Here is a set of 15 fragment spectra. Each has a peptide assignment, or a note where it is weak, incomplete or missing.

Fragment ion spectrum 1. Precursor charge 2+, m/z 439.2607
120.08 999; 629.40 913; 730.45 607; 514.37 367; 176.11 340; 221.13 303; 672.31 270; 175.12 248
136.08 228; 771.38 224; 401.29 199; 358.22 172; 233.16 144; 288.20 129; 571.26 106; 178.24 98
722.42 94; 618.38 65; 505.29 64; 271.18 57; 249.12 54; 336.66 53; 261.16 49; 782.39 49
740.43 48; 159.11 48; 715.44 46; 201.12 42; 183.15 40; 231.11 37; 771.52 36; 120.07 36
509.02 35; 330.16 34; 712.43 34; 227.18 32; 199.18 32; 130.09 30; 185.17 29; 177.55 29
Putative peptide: FTDIILR (secure, 98%)
Modified residues: none; Precursor error: -0.1 ppm; Explained intensity: 62%; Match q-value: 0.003
Ions assigned:
175.12 → y(1)
288.20 → y(2)
401.29 → y(3)
514.37 → y(4)
629.40 → y(5)
730.45 → y(6)
249.12 → b(2)
271.18 → y(2)-NH3
712.43 → y(6)-H2O
231.11 → b(2)-H2O
221.13 → a(2)
199.18 → II-CO internal
227.18 → II internal
120.08 → immonium F

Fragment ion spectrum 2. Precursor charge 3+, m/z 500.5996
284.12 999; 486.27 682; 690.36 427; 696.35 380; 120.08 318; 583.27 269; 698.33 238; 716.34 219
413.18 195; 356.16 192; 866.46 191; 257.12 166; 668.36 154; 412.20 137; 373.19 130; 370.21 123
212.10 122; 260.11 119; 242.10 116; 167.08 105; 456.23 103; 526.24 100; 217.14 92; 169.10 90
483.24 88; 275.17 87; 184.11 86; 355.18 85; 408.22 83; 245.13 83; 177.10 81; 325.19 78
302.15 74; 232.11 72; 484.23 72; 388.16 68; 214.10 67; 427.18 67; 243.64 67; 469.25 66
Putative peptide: unassigned

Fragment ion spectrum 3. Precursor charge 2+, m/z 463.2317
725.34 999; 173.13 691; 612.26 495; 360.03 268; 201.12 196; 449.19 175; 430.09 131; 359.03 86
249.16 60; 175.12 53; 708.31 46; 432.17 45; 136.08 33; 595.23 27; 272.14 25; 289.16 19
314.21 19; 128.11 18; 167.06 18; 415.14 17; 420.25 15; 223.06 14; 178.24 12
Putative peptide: SILYC[Carbamidomethyl]NR (probable, 90%)
Modified residues: carbamidomethylation on C5; Precursor error: +0.1 ppm; Explained intensity: 82%; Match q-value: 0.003
Ions assigned:
175.12 → y(1)
289.16 → y(2)
449.19 → y(3)
612.26 → y(4)
725.34 → y(5)
201.12 → b(2)
314.21 → b(3)
272.14 → y(2)-NH3
432.17 → y(3)-NH3
595.23 → y(4)-NH3
708.31 → y(5)-NH3
173.13 → a(2)
136.08 → immonium Y

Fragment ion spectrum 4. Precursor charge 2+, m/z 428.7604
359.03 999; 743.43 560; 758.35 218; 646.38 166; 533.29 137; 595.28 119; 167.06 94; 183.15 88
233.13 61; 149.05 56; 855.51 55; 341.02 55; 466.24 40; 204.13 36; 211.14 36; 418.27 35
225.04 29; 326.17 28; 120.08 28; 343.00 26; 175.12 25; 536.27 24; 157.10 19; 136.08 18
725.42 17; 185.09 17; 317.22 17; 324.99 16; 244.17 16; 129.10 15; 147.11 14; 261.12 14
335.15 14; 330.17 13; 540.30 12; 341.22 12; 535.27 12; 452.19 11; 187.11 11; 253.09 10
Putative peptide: LPIDTLGK (secure, 99%)
Modified residues: none; Precursor error: -0.4 ppm; Explained intensity: 37%; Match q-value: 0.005
Ions assigned:
147.11 → y(1)
204.13 → y(2)
317.22 → y(3)
418.27 → y(4)
533.29 → y(5)
646.38 → y(6)
743.43 → y(7)
211.14 → b(2)
540.30 → b(5)
129.10 → y(1)-H2O
187.11 → y(2)-NH3
725.42 → y(7)-H2O
183.15 → a(2)
326.17 → PID internal
330.17 → IDT internal

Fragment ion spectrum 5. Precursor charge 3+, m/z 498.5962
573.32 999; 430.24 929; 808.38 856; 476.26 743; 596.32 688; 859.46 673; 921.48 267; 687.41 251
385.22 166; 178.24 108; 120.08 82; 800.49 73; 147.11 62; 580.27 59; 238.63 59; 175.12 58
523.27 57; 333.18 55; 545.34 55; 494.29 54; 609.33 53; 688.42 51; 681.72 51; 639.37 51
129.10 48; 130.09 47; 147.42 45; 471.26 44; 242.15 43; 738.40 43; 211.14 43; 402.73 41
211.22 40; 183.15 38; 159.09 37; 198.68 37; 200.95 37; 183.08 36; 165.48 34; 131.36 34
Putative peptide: not identified

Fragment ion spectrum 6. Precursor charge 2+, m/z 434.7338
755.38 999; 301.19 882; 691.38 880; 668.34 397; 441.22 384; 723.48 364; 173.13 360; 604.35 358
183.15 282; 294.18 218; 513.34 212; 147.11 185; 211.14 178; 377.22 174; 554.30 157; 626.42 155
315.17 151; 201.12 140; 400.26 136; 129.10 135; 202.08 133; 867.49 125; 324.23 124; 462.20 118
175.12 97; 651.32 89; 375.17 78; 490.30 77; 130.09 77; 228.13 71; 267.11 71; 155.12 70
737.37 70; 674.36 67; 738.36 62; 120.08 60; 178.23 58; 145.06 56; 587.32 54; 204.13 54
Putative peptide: LSNIM[Oxidation]FK (secure, 98%)
Modified residues: oxidation on M5; Precursor error: +0.7 ppm; Explained intensity: 64%; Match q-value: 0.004
Ions assigned:
147.11 → y(1)
294.18 → y(2)
441.22 → y(3)
554.30 → y(4)
668.34 → y(5)
755.38 → y(6)
201.12 → b(2)
315.17 → b(3)
129.10 → y(1)-H2O
130.09 → y(1)-NH3
377.22 → y(3)-CH4SO
490.30 → y(4)-CH4SO
604.35 → y(5)-CH4SO
651.32 → y(5)-NH3
691.38 → y(6)-CH4SO
737.37 → y(6)-H2O
173.13 → a(2)
202.08 → SN internal
228.13 → NI internal
375.17 → NIM[Oxidation] internal
462.20 → SNIM[Oxidation] internal
120.08 → immonium F

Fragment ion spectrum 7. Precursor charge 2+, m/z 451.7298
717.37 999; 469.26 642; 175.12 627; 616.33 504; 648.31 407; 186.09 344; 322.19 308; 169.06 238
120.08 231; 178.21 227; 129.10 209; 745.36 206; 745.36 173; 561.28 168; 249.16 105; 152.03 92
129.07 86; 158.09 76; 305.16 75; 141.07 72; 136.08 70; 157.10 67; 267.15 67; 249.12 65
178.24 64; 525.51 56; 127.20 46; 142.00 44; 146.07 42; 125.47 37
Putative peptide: GQTFFFR (probable, 90%)
Modified residues: none; Precursor error: +0.5 ppm; Explained intensity: 65%; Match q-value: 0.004
Ions assigned:
175.12 → y(1)
322.19 → y(2)
469.26 → y(3)
616.33 → y(4)
717.37 → y(5)
186.09 → b(2)
305.16 → y(2)-NH3
169.06 → b(2)-NH3
158.09 → a(2)
249.12 → TF internal
120.08 → immonium F

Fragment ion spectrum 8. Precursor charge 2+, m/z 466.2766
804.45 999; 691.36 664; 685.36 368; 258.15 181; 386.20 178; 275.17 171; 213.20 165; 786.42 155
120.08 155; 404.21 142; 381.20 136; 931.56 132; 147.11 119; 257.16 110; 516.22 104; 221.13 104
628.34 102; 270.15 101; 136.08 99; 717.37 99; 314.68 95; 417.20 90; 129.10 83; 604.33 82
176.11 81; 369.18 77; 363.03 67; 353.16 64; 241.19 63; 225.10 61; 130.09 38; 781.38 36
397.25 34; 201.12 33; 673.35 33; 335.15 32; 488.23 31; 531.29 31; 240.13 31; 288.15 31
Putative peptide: unknown

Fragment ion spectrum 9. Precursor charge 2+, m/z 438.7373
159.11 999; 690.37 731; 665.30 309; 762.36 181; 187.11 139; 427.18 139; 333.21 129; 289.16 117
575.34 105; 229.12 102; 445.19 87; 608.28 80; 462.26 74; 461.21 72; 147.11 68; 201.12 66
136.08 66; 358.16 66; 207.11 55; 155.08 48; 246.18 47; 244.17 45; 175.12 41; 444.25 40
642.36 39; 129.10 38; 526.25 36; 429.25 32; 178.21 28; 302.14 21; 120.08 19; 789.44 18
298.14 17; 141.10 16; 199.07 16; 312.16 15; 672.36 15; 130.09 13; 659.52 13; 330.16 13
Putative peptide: SVDLESVK (secure, 99%)
Modified residues: none; Precursor error: +0.0 ppm; Explained intensity: 68%; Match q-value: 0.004
Ions assigned:
147.11 → y(1)
246.18 → y(2)
333.21 → y(3)
462.26 → y(4)
575.34 → y(5)
690.37 → y(6)
789.44 → y(7)
187.11 → b(2)
302.14 → b(3)
129.10 → y(1)-H2O
130.09 → y(1)-NH3
444.25 → y(4)-H2O
672.36 → y(6)-H2O
526.25 → b(5)-H2O
159.11 → a(2)
201.12 → DL-CO internal
229.12 → DL internal
312.16 → LES-H2O internal
330.16 → LES internal
358.16 → DLE internal
445.19 → DLES internal

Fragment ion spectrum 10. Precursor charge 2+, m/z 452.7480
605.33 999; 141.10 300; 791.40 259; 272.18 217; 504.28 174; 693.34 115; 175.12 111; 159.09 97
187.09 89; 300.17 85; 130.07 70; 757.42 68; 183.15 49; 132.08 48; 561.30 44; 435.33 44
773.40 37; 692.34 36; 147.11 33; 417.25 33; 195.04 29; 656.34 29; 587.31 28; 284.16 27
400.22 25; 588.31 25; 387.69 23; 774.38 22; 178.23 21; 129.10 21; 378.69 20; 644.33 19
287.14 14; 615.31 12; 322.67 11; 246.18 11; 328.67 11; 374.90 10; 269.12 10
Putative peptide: LWTSLER (probable, 90%)
Modified residues: none; Precursor error: +0.0 ppm; Explained intensity: 66%; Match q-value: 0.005
Ions assigned:
175.12 → y(1)
417.25 → y(3)
504.28 → y(4)
605.33 → y(5)
791.40 → y(6)
300.17 → b(2)
287.14 → y(2)-NH3
400.22 → y(3)-NH3
587.31 → y(5)-H2O
588.31 → y(5)-NH3
773.40 → y(6)-H2O
774.38 → y(6)-NH3
387.69 → y(6)-NH3(2+)
272.18 → a(2)
159.09 → immonium W

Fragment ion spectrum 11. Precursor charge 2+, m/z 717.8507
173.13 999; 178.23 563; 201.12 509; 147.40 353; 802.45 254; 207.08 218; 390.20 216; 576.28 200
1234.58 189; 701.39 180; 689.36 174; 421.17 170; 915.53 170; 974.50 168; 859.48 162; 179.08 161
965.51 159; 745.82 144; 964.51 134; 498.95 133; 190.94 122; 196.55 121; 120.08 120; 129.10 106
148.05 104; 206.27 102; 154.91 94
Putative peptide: unidentified

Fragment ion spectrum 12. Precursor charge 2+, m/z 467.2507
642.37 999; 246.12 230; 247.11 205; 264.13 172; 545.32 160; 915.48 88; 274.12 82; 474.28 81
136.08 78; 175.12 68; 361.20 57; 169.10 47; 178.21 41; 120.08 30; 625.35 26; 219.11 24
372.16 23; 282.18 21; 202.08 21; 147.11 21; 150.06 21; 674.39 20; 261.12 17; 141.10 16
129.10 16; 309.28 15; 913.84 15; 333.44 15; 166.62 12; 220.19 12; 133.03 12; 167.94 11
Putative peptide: QYPALWR (probable, 95%)
Modified residues: none; Precursor error: +0.0 ppm; Explained intensity: 70%; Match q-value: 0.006
Ions assigned:
175.12 → y(1)
361.20 → y(2)
474.28 → y(3)
545.32 → y(4)
642.37 → y(5)
625.35 → y(5)-NH3
274.12 → b(2)-H2O
372.16 → b(3)-NH3
264.13 → a(2)
141.10 → PA-CO internal
169.10 → PA internal
261.12 → YP internal
282.18 → PAL internal
136.08 → immonium Y

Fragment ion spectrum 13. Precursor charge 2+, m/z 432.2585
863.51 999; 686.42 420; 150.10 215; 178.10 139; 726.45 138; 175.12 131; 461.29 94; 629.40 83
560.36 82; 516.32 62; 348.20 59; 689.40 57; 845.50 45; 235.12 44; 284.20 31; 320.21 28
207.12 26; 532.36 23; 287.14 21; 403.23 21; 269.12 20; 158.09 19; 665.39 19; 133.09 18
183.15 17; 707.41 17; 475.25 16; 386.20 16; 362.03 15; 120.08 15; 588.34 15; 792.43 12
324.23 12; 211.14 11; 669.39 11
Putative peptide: HPIILDR (probable, 85%)
Modified residues: none; Precursor error: -0.0 ppm; Explained intensity: 61%; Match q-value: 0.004
Ions assigned:
175.12 → y(1)
403.23 → y(3)
516.32 → y(4)
629.40 → y(5)
726.45 → y(6)
235.12 → b(2)
348.20 → b(3)
461.29 → b(4)
689.40 → b(6)
158.09 → y(1)-NH3
386.20 → y(3)-NH3
207.12 → a(2)
320.21 → a(3)
863.51 → p
324.23 → PII internal

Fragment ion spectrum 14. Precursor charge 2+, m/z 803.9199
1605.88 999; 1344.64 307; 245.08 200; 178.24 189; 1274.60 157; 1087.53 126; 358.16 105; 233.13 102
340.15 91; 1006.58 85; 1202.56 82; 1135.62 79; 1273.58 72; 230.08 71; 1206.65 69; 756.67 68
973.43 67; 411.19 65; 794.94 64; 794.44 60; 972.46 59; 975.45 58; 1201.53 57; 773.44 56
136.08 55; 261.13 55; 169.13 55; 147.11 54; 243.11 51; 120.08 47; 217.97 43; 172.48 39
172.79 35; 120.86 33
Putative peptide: no confident match

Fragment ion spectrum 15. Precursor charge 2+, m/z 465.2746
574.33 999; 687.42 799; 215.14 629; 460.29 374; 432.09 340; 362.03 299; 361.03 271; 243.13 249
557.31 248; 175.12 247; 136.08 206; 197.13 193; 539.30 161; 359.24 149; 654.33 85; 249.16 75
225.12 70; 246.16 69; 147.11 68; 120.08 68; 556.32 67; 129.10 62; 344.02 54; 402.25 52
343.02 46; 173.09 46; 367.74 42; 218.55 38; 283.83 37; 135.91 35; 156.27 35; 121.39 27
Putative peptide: ELLNTLAR (secure, 98%)
Modified residues: none; Precursor error: +0.5 ppm; Explained intensity: 64%; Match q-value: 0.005
Ions assigned:
175.12 → y(1)
246.16 → y(2)
359.24 → y(3)
460.29 → y(4)
574.33 → y(5)
687.42 → y(6)
243.13 → b(2)
556.32 → y(5)-H2O
557.31 → y(5)-NH3
225.12 → b(2)-H2O
215.14 → a(2)

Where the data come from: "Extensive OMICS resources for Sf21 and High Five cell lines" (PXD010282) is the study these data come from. Species listed for the study: Spodoptera frugiperda and Trichoplusia ni. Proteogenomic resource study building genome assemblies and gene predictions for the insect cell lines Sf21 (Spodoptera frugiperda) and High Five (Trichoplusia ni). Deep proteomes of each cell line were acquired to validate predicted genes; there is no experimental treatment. Digested with trypsin. Processing: isotope clusters collapsed and converted to charge 1; other peaks left as measured.